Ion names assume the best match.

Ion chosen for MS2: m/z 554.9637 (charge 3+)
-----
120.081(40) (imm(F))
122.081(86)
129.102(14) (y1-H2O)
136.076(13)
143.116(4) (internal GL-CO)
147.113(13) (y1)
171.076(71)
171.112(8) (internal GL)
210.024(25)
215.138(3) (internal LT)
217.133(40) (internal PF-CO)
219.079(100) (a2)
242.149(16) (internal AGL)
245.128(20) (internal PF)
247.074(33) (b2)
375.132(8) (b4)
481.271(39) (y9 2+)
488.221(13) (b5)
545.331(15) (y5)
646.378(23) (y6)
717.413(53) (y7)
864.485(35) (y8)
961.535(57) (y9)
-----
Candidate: DMAGLLTPFATGELVK
Estimated probability: 99%
Mods: none
Chemical formula: C75H123N17O23S
Calculated mass: 1661.8698 Da
Precursor error: -0.3 ppm
Intensity explained: 73%
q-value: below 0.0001
Protein's organism: Pseudomonas putida
Residues whose order the peaks leave open: D1-M2, A3-G4, L6-T7, G12-V15

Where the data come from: Derived from Pseudomonas putida KT2440. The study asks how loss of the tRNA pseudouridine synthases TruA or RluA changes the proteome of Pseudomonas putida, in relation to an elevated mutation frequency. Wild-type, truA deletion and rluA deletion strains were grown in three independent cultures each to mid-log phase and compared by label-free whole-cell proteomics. The sample: strain: PaW85 (KT2440 isogenic); material: whole cells; genotype: rluA deletion; medium: M9 glucose + casamino acids; time: mid-log phase. Proteolysis: trypsin. Analysis was carried out on LTQ Orbitrap XL.